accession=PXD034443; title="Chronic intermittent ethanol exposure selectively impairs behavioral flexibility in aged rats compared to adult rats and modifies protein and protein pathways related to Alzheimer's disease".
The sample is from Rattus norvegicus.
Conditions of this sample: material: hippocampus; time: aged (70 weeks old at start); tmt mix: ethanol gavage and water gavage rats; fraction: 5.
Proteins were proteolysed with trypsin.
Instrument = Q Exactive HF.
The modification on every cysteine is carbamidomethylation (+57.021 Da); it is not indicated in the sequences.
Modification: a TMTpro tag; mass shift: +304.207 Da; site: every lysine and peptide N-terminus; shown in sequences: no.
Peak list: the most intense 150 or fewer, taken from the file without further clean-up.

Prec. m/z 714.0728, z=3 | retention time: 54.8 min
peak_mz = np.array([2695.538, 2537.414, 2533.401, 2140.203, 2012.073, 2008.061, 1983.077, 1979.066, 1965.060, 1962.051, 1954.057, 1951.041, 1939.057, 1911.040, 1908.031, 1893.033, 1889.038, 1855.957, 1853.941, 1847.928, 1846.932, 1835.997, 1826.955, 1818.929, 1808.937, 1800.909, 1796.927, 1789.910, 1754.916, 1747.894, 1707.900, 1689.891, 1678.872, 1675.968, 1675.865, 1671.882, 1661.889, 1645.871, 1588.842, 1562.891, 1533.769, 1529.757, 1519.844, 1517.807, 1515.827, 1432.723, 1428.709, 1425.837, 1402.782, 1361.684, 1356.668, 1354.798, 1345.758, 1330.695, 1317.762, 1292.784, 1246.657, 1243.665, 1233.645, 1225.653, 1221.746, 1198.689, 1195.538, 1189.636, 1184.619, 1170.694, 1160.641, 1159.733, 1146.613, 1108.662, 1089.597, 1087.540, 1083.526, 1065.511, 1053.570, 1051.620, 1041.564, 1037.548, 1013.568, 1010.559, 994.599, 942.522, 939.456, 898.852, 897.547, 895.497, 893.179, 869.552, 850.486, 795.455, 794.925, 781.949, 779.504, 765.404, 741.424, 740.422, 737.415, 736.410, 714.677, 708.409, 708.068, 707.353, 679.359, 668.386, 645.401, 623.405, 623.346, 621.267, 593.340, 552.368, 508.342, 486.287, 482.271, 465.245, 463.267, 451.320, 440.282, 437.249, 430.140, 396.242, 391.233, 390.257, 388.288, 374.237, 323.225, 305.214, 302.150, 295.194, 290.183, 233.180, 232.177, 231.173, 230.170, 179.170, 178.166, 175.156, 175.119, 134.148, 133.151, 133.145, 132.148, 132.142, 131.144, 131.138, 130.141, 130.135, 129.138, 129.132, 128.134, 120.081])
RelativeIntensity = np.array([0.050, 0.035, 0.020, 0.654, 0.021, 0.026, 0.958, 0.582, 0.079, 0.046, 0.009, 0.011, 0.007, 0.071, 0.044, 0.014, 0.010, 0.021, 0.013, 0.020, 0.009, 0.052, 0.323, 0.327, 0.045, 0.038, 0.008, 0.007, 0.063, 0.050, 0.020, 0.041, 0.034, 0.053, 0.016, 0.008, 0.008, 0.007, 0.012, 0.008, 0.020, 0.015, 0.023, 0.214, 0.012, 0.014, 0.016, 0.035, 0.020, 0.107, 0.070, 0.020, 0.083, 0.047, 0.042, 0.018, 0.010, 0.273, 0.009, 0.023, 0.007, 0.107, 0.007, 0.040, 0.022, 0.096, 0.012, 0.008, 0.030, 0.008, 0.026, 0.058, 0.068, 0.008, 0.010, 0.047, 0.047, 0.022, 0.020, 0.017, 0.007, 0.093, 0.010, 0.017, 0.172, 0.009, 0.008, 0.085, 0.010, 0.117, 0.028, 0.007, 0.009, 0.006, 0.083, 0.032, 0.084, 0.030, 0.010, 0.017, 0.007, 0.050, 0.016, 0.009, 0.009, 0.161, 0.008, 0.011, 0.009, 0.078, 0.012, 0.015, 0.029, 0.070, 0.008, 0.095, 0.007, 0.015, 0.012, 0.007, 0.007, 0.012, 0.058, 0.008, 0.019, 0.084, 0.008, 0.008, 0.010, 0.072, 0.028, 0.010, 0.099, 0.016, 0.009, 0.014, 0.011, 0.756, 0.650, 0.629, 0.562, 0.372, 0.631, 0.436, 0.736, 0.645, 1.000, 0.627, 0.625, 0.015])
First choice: CKPGFFGDATK (near certain, 99%)
Chemical formula: C79[13C]21H157N17[15N]6O25S | Monoisotopic mass: 2139.1968 Da | Share of listed intensity explained: 69% | Backbone bonds with an ion: 10 of 10 | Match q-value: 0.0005 | Species: Rattus norvegicus | Measured neutral mass: 2139.197 Da | Order taken from the database: none
Interpreted peaks: 120.081 is imm(F), 128.134 is tag reporter, 129.132 is tag reporter, 129.138 is tag reporter, 130.135 is tag reporter, 130.141 is tag reporter, 131.138 is tag reporter, 131.144 is tag reporter, 132.142 is tag reporter, 132.148 is tag reporter, 133.145 is tag reporter, 133.151 is tag reporter, 134.148 is tag reporter, 302.150 is int. PGF, 305.214 is intact tag, 437.249 is a_1, 451.320 is y_1, 465.245 is b_1, 552.368 is y_2, 621.267 is int. PGFFGD, 623.405 is y_3, 708.068 is parent-H2O+++, 794.925 is b_9++, 795.455 is y_5, 869.552 is a_2, 897.547 is b_2, 942.522 is y_6, 994.599 is b_3, 1051.620 is b_4, 1089.597 is y_7, 1146.613 is y_8, 1170.694 is a_5, 1198.689 is b_5, 1225.653 is y_9-H2O, 1243.665 is y_9, 1317.762 is a_6, 1345.758 is b_6, 1402.782 is b_7, 1517.807 is b_8, 1588.842 is b_9, 1661.889 is a_10, 1671.882 is b_10-H2O, 1675.968 is y_10, 1689.891 is b_10, 2140.203 is parent